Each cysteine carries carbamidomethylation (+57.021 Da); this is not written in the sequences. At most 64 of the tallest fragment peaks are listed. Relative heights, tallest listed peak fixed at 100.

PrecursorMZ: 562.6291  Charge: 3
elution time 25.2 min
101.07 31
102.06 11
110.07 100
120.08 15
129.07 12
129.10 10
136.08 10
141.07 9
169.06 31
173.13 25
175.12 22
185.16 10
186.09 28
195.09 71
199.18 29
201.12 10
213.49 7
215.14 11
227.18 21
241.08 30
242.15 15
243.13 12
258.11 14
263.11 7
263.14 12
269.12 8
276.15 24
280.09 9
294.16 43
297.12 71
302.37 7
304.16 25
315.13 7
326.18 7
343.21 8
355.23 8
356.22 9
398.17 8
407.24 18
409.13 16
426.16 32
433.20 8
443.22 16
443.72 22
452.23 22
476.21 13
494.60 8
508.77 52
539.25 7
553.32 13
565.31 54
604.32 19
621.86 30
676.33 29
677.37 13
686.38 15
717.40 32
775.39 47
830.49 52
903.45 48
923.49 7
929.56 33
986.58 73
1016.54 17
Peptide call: EGQELLIQVDKEER, 0.99
Modified residues: none; Elemental formula: C71H120N20O27; Intensity explained: 42%; Backbone bonds with an ion: 10 of 13; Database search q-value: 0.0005; Measured neutral mass: 1684.865 Da
Explained peaks: [(297.12, "b3-H2O"), (565.31, "y9(2+)"), (508.77, "y8(2+)"), (903.45, "y7"), (775.39, "y6"), (426.16, "b4-H2O"), (169.06, "b2-H2O"), (101.07, "immonium Q"), (621.86, "y10(2+)"), (676.33, "y5"), (304.16, "y2"), (175.12, "y1"), (452.23, "y7(2+)"), (443.72, "y7-NH3(2+)"), (1016.54, "y8"), (443.22, "y7-H2O(2+)"), (686.38, "y11(2+)"), (677.37, "y11-H2O(2+)"), (102.06, "a1"), (356.22, "internal-ELL"), (433.20, "y3"), (355.23, "internal-LIQ"), (539.25, "b5-H2O"), (315.13, "b3")]

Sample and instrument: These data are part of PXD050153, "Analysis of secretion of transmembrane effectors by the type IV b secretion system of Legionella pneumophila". Sampled organism(s): Legionella pneumophila. Enzyme: trypsin. Instrument and fragmentation method: Q Exactive, HCD.